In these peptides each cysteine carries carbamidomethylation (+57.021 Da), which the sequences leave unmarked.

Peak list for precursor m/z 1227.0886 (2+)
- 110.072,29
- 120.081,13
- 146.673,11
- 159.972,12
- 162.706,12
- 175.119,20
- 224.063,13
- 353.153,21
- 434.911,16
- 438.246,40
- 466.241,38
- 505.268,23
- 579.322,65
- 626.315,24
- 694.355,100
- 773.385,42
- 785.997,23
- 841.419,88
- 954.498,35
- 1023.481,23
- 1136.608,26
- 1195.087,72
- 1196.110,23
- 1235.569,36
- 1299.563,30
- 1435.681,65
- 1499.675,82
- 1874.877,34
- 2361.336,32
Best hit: ISQHLDFISIM[Oxidation]TYDFHGAWR, fairly confident, 90%
Chemical formula: C113H161N29O31S
Precursor error: -0.3 ppm
Matched intensity: 73%
Source protein: Chitinase-3-like protein 1 (CHI3L1, P36222)
Residues: 194-213
Organism: Homo sapiens
Order not shown by the fragments: I1-H4, S9-I10, M11-D14, H16-W19
Fragment matches:
- 110.072,29 [Imm-H]
- 120.081,13 [Imm-F]
- 146.673,11 [?]
- 159.972,12 [?]
- 162.706,12 [?]
- 175.119,20 [y1+]
- 224.063,13 [?]
- 353.153,21 [?]
- 434.911,16 [?]
- 438.246,40 [a4+]
- 466.241,38 [b4+]
- 505.268,23 [?]
- 579.322,65 [b5+]
- 626.315,24 [y5+]
- 694.355,100 [b6+]
- 773.385,42 [y6+]
- 785.997,23 [?]
- 841.419,88 [b7+]
- 954.498,35 [b8+]
- 1023.481,23 [?]
- 1136.608,26 [b10-H2O+]
- 1195.087,72 [prec-CH4SO++]
- 1196.110,23 [?]
- 1235.569,36 [?]
- 1299.563,30 [y10+]
- 1435.681,65 [y12-CH4SO+]
- 1499.675,82 [y12+]
- 1874.877,34 [?]
- 2361.336,32 [?]

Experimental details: The origin of the sample is Homo sapiens. Peptides were produced with trypsin as the protease. Fragmentation technique: HCD.